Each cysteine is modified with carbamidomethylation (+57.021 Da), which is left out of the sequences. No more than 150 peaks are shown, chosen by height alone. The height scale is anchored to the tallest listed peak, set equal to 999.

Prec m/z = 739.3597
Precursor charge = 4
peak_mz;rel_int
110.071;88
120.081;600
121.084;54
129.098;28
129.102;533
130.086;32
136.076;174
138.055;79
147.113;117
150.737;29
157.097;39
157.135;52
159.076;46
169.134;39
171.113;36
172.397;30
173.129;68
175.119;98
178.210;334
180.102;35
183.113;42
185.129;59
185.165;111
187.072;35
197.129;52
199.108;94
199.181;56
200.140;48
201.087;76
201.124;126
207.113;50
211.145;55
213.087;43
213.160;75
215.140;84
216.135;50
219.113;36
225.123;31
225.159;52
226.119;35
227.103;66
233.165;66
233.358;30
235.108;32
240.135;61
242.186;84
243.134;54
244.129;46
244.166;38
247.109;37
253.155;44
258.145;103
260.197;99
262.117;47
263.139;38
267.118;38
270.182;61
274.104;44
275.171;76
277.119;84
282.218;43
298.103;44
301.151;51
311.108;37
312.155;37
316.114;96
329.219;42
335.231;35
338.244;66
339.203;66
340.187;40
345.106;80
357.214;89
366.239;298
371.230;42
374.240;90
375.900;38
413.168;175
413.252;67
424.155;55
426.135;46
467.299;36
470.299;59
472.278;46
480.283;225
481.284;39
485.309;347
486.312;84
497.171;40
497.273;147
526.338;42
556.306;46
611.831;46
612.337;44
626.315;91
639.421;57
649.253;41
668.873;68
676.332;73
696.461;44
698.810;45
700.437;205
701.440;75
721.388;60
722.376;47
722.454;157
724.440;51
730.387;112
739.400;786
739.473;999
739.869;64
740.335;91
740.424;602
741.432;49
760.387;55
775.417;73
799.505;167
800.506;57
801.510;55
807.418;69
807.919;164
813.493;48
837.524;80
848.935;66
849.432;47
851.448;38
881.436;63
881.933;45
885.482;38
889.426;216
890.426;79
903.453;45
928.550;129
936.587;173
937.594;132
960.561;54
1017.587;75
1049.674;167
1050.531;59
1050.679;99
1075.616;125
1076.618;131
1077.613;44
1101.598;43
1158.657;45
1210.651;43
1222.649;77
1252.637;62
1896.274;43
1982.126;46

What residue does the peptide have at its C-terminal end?
Lysine, written K.

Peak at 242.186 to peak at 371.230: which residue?
The step is 129.044; glutamate (E) has residue mass 129.043 and matches it.

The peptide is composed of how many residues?
Its length is 26 residues.

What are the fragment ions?
147.11 -> y1 +K, 275.17 -> y2 +Q, 485.31 -> y4 +PL, 700.44 -> y6 +SK, 799.51 -> y7 +V, 928.55 -> y8 +E, 1075.62 -> y9 +F, 1222.65 -> y10 +M(ox), 611.83 -> y10++, 807.42 -> y13++ +YDL, 242.19 -> b2 +LK, 371.23 -> b3 +E, 472.28 -> b4 +T, 760.39 -> b8, 889.43 -> b9 +E, 129.10 -> y1-H2O, 130.09 -> y1-NH3, 258.15 -> y2-NH3, 467.30 -> y4-H2O, 1158.66 -> y10-CH4SO, 775.42 -> y13-CH4SO++, 225.16 -> b2-NH3, 274.10 -> int. SGE, 339.20 -> int. PLQ, 424.16 -> int. M(ox)FE, 426.14 -> int. M(ox)YD, 497.17 -> int. AM(ox)YD, 120.08 -> immonium F, 136.08 -> immonium Y, 121.08 -> immonium F iso1, 486.31 -> y4 iso1, 612.34 -> y10++ iso1, 701.44 -> y6 iso1, 800.51 -> y7 iso1, 801.51 -> y7 iso2, 890.43 -> b9 iso1, 1076.62 -> y9 iso1, 1077.61 -> y9 iso2

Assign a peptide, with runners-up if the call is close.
{"LKETGSSGEFSAM(ox)YDLM(ox)FEVSKPLQK": "99%"}

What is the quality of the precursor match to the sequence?
theoretical_mz=739.3595; error=+0.3 ppm.

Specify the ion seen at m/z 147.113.
The peak at m/z 147.113 belongs to y1, i.e. the last residue (K), charge 1+.

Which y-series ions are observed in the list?
y1, y2, y4, y6, y7, y8, y9, y10 and y13.